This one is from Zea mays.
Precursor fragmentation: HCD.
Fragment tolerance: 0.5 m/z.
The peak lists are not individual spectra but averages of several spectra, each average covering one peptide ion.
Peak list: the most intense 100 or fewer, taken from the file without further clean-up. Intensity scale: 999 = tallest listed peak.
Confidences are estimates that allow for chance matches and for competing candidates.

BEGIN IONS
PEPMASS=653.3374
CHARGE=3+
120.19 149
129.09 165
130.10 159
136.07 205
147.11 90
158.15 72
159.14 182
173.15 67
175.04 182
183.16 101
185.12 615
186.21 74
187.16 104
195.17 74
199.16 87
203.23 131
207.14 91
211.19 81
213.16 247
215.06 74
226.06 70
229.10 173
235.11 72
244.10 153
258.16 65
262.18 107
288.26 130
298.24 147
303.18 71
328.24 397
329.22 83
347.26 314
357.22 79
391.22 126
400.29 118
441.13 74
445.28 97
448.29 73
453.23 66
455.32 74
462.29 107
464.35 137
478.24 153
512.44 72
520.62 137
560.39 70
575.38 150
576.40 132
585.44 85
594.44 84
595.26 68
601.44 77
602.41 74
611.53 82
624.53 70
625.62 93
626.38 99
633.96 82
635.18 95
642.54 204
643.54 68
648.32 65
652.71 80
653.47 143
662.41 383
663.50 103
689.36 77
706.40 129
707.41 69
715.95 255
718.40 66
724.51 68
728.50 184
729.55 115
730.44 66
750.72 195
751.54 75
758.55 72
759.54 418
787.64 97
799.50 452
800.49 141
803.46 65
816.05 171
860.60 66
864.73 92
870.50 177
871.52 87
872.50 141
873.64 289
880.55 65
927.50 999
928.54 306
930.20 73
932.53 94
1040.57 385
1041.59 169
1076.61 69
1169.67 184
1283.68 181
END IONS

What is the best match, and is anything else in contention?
{"VLDLSFNEIGAHSIDTAR": 0.99}

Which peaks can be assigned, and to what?
| m/z | ion |
|---|---|
| 120.19 | imm F |
| 158.15 | y1-NH3 |
| 175.04 | y1 |
| 185.12 | a2 |
| 195.17 | b2-H2O |
| 213.16 | b2 |
| 288.26 | y5^2 |
| 328.24 | b3 |
| 347.26 | y3 |
| 400.29 | y7^2 |
| 445.28 | y4-NH3 |
| 455.32 | y9-H2O^2 |
| 462.29 | y4 |
| 464.35 | y9^2 |
| 575.38 | y5 |
| 585.44 | y11^2 |
| 642.54 | y12^2 |
| 662.41 | y6 |
| 663.50 | y6 13C |
| 715.95 | y13^2 |
| 759.54 | y14^2 |
| 799.50 | y7 |
| 800.49 | y7 13C |
| 816.05 | y15^2 |
| 870.50 | y8 |
| 871.52 | y8 13C |
| 873.64 | y16^2 |
| 927.50 | y9 |
| 928.54 | y9 13C |
| 930.20 | y17^2 |
| 1040.57 | y10 |
| 1041.59 | y10 13C |
| 1169.67 | y11 |
| 1283.68 | y12 |

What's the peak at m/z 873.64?
The peak at m/z 873.64 belongs to y16^2, i.e. the last 16 residues (DLSFNEIGAHSIDTAR), charge 2+.

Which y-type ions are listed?
y1, y3, y4, y5, y6, y7, y8, y9, y10, y11, y12, y13, y14, y15, y16 and y17.